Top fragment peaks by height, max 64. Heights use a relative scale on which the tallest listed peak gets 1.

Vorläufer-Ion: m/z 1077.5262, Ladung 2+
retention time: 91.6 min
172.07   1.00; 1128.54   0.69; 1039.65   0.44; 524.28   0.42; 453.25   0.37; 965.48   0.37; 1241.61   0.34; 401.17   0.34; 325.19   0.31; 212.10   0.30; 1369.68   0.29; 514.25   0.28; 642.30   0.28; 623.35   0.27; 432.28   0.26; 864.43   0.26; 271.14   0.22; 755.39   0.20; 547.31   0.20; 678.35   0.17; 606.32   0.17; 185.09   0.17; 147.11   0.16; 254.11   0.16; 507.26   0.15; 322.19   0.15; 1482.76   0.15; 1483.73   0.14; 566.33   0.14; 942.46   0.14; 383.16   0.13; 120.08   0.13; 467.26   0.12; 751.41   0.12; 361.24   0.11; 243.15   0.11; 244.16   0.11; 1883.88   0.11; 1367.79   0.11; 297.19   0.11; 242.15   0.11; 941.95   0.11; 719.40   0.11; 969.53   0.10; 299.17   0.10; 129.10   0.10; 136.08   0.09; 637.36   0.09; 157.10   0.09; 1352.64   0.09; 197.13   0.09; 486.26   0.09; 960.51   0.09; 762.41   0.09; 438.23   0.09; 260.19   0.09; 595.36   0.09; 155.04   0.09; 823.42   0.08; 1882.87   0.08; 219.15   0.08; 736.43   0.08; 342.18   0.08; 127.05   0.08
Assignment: GNVPSSELQIYTWMDATLK isolated at M+1 (prob. 25%); or GNVPSSELQ(deam)IYTWMDATLK (prob. 10%)
Either deamidation, or the instrument picked a heavier isotope.
Peak identities for the leading candidate: 147.11: y1+, 260.19: y2+, 361.24: y3+, 432.28: y4+, 547.31: y5+, 678.35: y6+, 864.43: y7+, 965.48: y8+, 1128.54: y9+, 1241.61: y10+, 1369.68: y11+, 1482.76: y12+, 941.95: y16++, 172.07: b2+, 271.14: b3+, 129.10: y1-H2O+, 1352.64: y11-NH3+, 155.04: b2-NH3+, 254.11: b3-NH3+, 243.15: a3+, 157.10: internal PS-CO, 185.09: internal PS, 197.13: internal VP, 242.15: internal LQ, 401.17: internal PSSE, 514.25: internal PSSEL, 642.30: internal PSSELQ, 136.08: immonium Y, 942.46: y16++ iso1

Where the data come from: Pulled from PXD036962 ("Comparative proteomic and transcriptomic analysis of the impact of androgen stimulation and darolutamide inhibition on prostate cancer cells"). Sample from Homo sapiens. Sample conditions: strain: VCaP; material: prostate cancer cell line. Digestion protease: trypsin. Recorded with HCD fragmentation (instrument: Q Exactive Plus).